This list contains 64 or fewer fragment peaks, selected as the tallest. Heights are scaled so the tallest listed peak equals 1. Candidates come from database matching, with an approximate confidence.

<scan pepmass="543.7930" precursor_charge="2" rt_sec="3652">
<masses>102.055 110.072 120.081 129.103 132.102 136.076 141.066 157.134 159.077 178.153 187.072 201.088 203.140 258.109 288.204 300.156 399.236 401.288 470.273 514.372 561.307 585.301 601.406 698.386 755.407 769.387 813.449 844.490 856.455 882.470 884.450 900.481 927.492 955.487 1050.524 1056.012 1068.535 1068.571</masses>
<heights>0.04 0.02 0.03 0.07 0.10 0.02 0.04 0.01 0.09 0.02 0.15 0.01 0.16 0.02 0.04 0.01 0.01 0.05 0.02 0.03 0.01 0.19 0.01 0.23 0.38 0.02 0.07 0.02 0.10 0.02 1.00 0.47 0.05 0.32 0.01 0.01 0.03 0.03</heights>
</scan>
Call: REIADLGEAL
Estimated confidence: almost certain, 99%
PTMs: none
Calculated mass: 1085.5717 Da
Error: -0.2 ppm
Cleavages seen: 7 of 9
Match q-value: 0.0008
From protein: Alanine--tRNA ligase, cytoplasmic (AARS1, P49588)
Position in protein: 793-802
Observed mass: 1085.571 Da
Order not fixed by the main ion series: R1-I3
Peak identities: {"b8": 884.450, "b7": 755.407, "b9": 955.487, "b6": 698.386, "b5": 585.301, "y2": 203.140, "int(AD)": 187.072, "a8": 856.455, "y1": 132.102, "int(AD-CO)": 159.077, "a9": 927.492, "immonium E": 102.055, "b4": 470.273, "int(GEA)": 258.109, "int(IAD)": 300.156, "int(EA)": 201.088, "b3": 399.236}

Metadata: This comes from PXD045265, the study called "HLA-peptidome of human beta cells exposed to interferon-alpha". Sample source (organism): Homo sapiens. Sample details: strain: ECN90 beta-cell line; material: pancreatic beta cells; treatment: interferon-alpha; fraction: even HPLC fractions pool. Digestion protocol: none (no protease). Run on Q Exactive HF.